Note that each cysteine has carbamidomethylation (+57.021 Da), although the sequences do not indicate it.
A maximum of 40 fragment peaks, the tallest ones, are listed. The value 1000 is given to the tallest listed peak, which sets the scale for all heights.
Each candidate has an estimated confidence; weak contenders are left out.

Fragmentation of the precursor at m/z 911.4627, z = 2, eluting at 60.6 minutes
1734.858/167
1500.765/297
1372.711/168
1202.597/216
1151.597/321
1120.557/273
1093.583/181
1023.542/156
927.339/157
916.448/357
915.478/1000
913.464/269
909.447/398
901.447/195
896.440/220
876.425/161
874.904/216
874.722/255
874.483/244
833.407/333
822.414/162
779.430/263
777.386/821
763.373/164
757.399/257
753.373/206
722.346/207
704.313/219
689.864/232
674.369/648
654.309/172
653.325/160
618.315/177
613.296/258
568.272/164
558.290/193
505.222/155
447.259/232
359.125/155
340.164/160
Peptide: ENAAATLFSLSVIDENK
Conf.: 60%
Competing matches: n/a
Explained peaks: y4 (505.222); y5 (618.315); y10 (1151.597); y12-H2O^2 (674.369); b7-H2O (653.325); b7-NH3 (654.309)

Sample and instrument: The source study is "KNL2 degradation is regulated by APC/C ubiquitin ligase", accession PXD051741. Derived from Arabidopsis thaliana. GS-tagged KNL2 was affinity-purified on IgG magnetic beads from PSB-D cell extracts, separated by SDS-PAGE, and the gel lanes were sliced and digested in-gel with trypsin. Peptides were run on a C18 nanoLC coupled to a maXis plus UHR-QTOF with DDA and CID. The sample: extract: IgG bead affinity purification, in-gel tryptic digest. Proteins were proteolysed with trypsin. Recorded on maXis.